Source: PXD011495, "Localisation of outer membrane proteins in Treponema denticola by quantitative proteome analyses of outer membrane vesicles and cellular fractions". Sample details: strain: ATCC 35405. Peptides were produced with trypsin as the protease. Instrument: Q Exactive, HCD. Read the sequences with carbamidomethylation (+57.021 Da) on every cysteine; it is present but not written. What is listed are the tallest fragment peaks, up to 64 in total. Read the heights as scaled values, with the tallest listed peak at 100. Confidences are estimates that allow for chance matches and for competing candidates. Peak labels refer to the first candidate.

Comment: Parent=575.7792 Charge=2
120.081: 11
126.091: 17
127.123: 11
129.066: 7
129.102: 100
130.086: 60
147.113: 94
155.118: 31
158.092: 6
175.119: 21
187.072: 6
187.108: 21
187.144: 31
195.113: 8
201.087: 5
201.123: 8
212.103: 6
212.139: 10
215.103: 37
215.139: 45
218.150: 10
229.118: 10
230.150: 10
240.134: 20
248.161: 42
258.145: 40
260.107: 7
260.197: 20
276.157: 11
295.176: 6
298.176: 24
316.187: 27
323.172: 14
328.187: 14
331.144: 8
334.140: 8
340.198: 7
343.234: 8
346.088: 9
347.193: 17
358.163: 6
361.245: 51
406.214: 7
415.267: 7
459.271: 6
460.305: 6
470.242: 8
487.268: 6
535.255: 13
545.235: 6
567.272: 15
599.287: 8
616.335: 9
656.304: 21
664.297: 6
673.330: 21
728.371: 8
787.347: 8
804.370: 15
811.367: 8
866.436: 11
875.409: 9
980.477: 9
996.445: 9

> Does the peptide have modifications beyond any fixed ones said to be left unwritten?
Yes: an acetaldehyde adduct on the N-terminus.

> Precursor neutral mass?
It comes to 1149.544 Da, via (m/z − 1.00728) × 2.

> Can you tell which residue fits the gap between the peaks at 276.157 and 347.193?
The residue mass of alanine (A) is 71.037, which matches the gap of 71.036.

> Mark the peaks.
147.11 = y1 +K; 276.16 = y2 +E; 347.19 = y3 +A; 535.26 = y5 +GM; 664.30 = y6 +E; 811.37 = y7 +F; 996.45 = y9 +GQ; 155.12 = b1 +[Delta:H(2)C(2)]-K; 212.14 = b2 +G; 340.20 = b3 +Q; 487.27 = b4 +F; 673.33 = b6 +EG; 804.37 = b7 +M; 875.41 = b8 +A; 129.10 = y1-H2O; 130.09 = y1-NH3; 258.15 = y2-H2O; 195.11 = b2-NH3; 323.17 = b3-NH3; 470.24 = b4-NH3; 599.29 = b5-NH3; 656.30 = b6-NH3; 787.35 = b7-NH3; 127.12 = a1; 459.27 = a4; 567.27 = p-NH3++; 187.07 = EG internal; 201.09 = AE internal; 260.11 = GMA internal; 334.14 = FEG internal; 120.08 = immonium F

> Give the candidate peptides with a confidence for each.
[Delta:H(2)C(2)]-KGQFEGMAEK, probability 0.90

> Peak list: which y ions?
y1, y2, y3, y5, y6, y7 and y9.

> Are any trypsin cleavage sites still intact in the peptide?
Missed cleavage count: 1; located after K1.

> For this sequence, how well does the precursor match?
The calculated m/z equals 575.7817; accordingly, the error equals -4.3 ppm.